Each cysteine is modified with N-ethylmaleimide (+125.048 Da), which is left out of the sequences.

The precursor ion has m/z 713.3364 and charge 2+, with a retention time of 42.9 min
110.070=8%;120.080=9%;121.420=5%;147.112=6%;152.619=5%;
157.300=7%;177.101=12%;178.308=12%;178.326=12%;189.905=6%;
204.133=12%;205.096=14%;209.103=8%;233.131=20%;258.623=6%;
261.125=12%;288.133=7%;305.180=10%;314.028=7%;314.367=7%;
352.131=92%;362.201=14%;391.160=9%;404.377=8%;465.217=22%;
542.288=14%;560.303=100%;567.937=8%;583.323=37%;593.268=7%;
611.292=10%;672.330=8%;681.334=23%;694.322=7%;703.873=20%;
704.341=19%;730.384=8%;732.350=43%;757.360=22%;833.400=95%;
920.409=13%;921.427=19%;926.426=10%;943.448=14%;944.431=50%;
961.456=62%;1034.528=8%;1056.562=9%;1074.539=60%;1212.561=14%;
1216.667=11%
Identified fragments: y1 (147.11), y2 (204.13), y3 (305.18), y4 (362.20), y6 (560.30), y8 (732.35), y9 (833.40), y10 (961.46), y11 (1074.54), y12^2 (611.29), b2 (205.10), b3 (352.13), b4 (465.22), b5 (593.27), b6 (694.32), y6-18 (542.29), y10-18 (943.45), y10-17 (944.43), b3-64 (288.13), a2 (177.10), p-64^2 (681.33), internal M[Oxidation]I-28 (233.13), internal M[Oxidation]I (261.13), imm F (120.08)
Interpretation: GFM[Oxidation]IQTGDPTGTGK
ID confidence: 99%
Alternatives: none
Modified residues: oxidation on M3 | Backbone bonds with an ion: 10 of 13 | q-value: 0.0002

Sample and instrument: Species listed for the study: Yarrowia lipolytica and Rhodotorula toruloides. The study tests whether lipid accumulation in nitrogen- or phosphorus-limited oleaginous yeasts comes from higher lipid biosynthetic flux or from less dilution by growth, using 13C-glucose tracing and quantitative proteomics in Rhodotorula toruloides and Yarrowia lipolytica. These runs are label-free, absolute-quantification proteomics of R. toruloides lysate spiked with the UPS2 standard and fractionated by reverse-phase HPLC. Conditions of this sample: strain: IFO0880; material: cells; method: label-free data-dependent acquisition, Orbitrap Fusion Lumos. Cleaved with trypsin. The experiment used HCD for fragmentation.